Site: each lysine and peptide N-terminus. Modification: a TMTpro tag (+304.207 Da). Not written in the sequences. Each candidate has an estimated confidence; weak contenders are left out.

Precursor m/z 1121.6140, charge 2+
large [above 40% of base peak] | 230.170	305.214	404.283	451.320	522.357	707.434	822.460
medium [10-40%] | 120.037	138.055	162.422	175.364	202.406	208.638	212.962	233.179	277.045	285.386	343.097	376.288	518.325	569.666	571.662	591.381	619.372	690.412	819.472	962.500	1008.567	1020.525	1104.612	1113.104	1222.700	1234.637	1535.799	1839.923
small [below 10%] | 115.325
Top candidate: VNTAGASDTLSVN[+0.9840]GQAK, probability 99%
PTMs: deamidation on N13; Formula: C82[13C]14H162N22[15N]4O34; Precursor mass error: +1.6 ppm; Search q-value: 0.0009; Protein: Golgi resident protein GCP60 (Acbd3, Q8BMP6); Neutral mass: 2241.213 Da; Residues the ladder does not order: G5-D8, T9-L10, S11-V12, G14-Q15
Interpreted peaks:
ion	m/z
y1	451.320
y2	522.357
y4	707.434
y5	822.460
y7	1008.567
y9	1222.700
b1	404.283
b2	518.325
b3	619.372
b4	690.412
b8	1020.525
b13	1535.799
y8-NH3	1104.612
a1	376.288
a3	591.381
parent-NH3++	1113.104
tag ion	305.214

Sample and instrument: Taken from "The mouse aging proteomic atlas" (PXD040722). Organism(s): Mus musculus. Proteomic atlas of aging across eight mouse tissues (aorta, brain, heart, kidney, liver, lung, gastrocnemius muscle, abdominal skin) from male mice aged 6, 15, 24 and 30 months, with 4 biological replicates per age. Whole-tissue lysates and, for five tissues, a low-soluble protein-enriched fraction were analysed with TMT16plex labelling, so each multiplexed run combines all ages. Experimental condition: strain: C57BL/6J; genotype: wild type; mixed in run: ages 6, 15, 24 and 30 months. Digestion of the proteins employed trypsin. These spectra were measured on Orbitrap Fusion Lumos.